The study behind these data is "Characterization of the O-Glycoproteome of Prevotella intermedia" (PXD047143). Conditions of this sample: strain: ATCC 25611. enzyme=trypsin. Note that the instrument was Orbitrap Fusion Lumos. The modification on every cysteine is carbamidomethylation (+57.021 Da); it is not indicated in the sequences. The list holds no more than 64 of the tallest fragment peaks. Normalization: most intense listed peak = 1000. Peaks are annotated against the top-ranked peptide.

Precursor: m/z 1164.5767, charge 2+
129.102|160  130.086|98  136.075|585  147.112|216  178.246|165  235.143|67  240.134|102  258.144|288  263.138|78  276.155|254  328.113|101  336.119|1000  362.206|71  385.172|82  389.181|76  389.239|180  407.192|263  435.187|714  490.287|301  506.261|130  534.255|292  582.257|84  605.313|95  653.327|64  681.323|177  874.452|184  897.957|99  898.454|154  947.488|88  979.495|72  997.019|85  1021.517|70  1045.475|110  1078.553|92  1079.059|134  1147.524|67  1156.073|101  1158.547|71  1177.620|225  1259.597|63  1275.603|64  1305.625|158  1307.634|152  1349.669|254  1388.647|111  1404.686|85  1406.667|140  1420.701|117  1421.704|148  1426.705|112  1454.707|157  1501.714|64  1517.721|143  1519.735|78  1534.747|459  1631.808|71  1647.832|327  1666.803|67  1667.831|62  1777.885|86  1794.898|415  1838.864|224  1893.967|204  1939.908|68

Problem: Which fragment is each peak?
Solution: y1-H2O at 129.102, y1-NH3 at 130.086, Imm-Y at 136.075, y1 at 147.112, internal YV-CO at 235.143, y2-H2O at 258.144, internal YV at 263.138, y2 at 276.155, b3 at 336.119, internal YVV at 362.206, internal PTAD at 385.172, y3 at 389.239, a4 at 407.192, b4 at 435.187, y4 at 490.287, a5 at 506.261, b5 at 534.255, y5 at 605.313, a6 at 653.327, b6 at 681.323, y8 at 874.452, y16^2+ at 897.957, y16^2+ M+1 at 898.454, y17^2+ at 947.488, b9 at 979.495, y18^2+ at 997.019, y9 at 1021.517, y19^2+ at 1078.553, y19^2+ M+1 at 1079.059, precursor-NH3^2+ at 1156.073, y10 at 1177.620, b12 at 1307.634, y12 at 1349.669, y13 at 1420.701, y13 M+1 at 1421.704, a13 at 1426.705, b13 at 1454.707, y14-NH3 at 1517.721, y14 at 1534.747, y15 at 1647.832, y16-NH3 at 1777.885, y16 at 1794.898, b17 at 1838.864, y17 at 1893.967, b18 at 1939.908

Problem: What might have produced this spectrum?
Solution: {"GDYVVFLNAGDRFPTADTLEK": "very high"}

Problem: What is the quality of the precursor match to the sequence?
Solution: The mass error is -1.9 ppm, as the calculated m/z is 1164.5790.

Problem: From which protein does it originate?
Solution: Glycosyl transferase (CTM58_09085, A0A2M8TWC9), residues 88 to 108; the same sequence is also encoded elsewhere (other genes: 9).